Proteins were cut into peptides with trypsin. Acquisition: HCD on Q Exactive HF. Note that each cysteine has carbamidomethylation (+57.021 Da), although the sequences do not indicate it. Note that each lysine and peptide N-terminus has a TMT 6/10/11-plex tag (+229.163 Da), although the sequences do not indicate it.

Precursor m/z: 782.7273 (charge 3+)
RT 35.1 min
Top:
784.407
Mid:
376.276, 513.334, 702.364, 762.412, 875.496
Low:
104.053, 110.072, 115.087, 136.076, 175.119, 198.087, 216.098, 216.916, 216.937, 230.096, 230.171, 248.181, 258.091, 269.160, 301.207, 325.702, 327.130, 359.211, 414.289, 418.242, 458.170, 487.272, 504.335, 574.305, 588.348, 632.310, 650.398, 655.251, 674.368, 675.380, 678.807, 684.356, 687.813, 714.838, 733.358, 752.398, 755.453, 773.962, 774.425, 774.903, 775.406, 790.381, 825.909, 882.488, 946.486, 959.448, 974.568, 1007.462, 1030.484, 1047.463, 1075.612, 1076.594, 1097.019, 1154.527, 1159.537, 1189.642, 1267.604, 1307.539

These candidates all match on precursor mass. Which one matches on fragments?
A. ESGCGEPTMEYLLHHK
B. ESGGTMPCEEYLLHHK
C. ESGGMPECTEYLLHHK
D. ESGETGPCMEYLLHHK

D, i.e. ESGETGPCMEYLLHHK.

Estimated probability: 99%
Fragment ions: y(1) 376.276, y(2) 513.334, y(3) 650.398, y(3)++ 325.702, b(1) 359.211, b(4) 632.310, b(5) 733.358, b(6) 790.381, b(8) 1047.463, b(10) 1307.539, immonium M 104.053, immonium H 110.072, immonium Y 136.076, cleaved tag 230.171